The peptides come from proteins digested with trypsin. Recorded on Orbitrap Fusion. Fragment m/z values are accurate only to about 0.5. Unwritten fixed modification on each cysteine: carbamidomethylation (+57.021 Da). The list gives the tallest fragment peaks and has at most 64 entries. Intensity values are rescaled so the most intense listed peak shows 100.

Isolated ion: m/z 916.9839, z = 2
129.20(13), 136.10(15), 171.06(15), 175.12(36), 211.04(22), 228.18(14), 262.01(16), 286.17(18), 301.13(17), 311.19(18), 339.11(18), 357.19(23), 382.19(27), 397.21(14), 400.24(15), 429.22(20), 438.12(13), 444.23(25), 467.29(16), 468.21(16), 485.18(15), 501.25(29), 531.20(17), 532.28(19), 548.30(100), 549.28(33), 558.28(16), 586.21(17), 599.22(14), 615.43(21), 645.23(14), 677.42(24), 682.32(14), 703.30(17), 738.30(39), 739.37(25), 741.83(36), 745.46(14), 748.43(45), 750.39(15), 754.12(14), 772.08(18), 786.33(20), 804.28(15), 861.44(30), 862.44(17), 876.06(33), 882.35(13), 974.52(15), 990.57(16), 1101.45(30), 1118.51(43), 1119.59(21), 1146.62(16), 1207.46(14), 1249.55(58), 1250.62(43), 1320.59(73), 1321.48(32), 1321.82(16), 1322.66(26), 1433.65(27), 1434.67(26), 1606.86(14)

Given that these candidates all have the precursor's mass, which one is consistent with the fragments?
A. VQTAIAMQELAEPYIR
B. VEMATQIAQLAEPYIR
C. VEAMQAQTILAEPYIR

VQTAIAMQELAEPYIR, candidate A. b and y ions matched in the spectrum: 12 for A, 7 for B and 6 for C.

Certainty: confident
Interpreted peaks:
ion	m/z
imm Y	136.10
y1	175.12
b2-NH3	211.04
b2	228.18
a3	301.13
b3-H2O	311.19
b4-H2O	382.19
b4	400.24
a5	485.18
y4-NH3	531.20
y4	548.30
y4 M+1	549.28
y5	677.42
y6	748.43
y7	861.44
y7 M+1	862.44
y8	990.57
y9	1118.51
y9 M+1	1119.59
y10	1249.55
y10 M+1	1250.62
y11	1320.59
y11 M+1	1321.48
y12	1433.65
y12 M+1	1434.67